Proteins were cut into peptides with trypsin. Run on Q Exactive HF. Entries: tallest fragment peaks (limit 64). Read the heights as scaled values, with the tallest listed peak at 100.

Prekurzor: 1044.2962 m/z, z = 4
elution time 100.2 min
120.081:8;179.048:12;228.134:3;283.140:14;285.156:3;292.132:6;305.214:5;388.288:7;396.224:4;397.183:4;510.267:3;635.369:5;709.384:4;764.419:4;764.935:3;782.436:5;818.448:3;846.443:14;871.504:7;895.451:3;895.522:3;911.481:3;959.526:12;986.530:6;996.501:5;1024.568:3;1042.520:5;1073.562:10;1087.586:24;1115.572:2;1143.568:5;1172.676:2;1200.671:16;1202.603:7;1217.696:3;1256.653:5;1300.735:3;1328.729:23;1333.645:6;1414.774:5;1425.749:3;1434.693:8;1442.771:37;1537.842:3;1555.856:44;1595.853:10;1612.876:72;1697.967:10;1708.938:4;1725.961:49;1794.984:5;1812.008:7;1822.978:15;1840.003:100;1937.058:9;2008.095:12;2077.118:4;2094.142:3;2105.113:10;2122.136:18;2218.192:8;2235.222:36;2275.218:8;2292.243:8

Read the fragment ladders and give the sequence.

The precursor appears at m/z 1044.2962 with charge 4+; its neutral mass is 4173.156 Da.

Beginning at water plus a proton (19.018), read the y ions from the C-terminus:
y1 179.048: +160.030 = C(+57.02)
y2 292.132: +113.084 = L/I
y4 871.504: +579.372 = possibly F + K(+304.21)
y5 986.530: +115.026 = D
y6 1073.562: +87.032 = S
y7 1202.603: +129.041 = E
y8 1333.645: +131.042 = M
y9 1434.693: +101.048 = T
Beyond the last y ion, up to the whole peptide (MH+): 2739.47 = a gap that this step does not resolve

b ions read from the N-terminal end; the starting point is a proton (1.007):
b? 709.384: +708.377 = a gap that this step does not resolve
b? 846.443: +137.059 = H
b? 959.526: +113.083 = L/I
b? 1087.586: +128.060 = Q
b? 1200.671: +113.085 = L/I
b? 1328.729: +128.058 = Q
b? 1442.771: +114.042 = N
b? 1555.856: +113.085 = L/I
b? 1612.876: +57.020 = G
b? 1725.961: +113.085 = L/I
b? 1840.003: +114.042 = N
b? 1937.058: +97.055 = P
b? 2008.095: +71.037 = A
b? 2122.136: +114.041 = N
b? 2235.222: +113.086 = L/I
b? 2292.243: +57.021 = G

Joining the ladders at b 2292.243 and y 1434.693: 448.23 = a gap that this step does not resolve

So far the sequence reads <708.377>HLQLQNLGLNPANLG<448.23>TMESD<579.372>LC(+57.02), with masses in place of the unread parts. L is written for L/I.

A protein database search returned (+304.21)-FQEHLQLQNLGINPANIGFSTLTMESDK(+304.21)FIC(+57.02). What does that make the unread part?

The gap of 708.377 is (+304.21)-FQE, calculated 708.377.
The gap of 448.23 is FSTL, calculated 448.232.
The gap of 579.372 is K(+304.21)F, calculated 579.371.
Its calculated mass is 4173.152 Da, and the precursor gives 4173.156.

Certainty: very strong
Interpreted peaks:
- 179.05: y1
- 292.13: y2
- 871.50: y4
- 986.53: y5
- 1073.56: y6
- 1202.60: y7
- 1333.65: y8
- 1434.69: y9
- 709.38: b3
- 846.44: b4
- 959.53: b5
- 1087.59: b6
- 1200.67: b7
- 1328.73: b8
- 1442.77: b9
- 1555.86: b10
- 1612.88: b11
- 1725.96: b12
- 1840.00: b13
- 1937.06: b14
- 2008.10: b15
- 2122.14: b16
- 2235.22: b17
- 2292.24: b18
- 1425.75: b9-NH3
- 1537.84: b10-H2O
- 1595.85: b11-NH3
- 1708.94: b12-NH3
- 1822.98: b13-NH3
- 2105.11: b16-NH3
- 2218.19: b17-NH3
- 2275.22: b18-NH3
- 818.45: a4
- 1172.68: a7
- 1300.74: a8
- 1414.77: a9
- 1697.97: a12
- 1812.01: a13
- 2094.14: a16
- 228.13: int(NL)
- 283.14: int(NPA)
- 285.16: int(NLG)
- 396.22: int(INPA)
- 397.18: int(NPAN)
- 635.37: int(SDK(+304.21))
- 782.44: int(SDK(+304.21)F)
- 120.08: imm. F
- 305.21: whole tag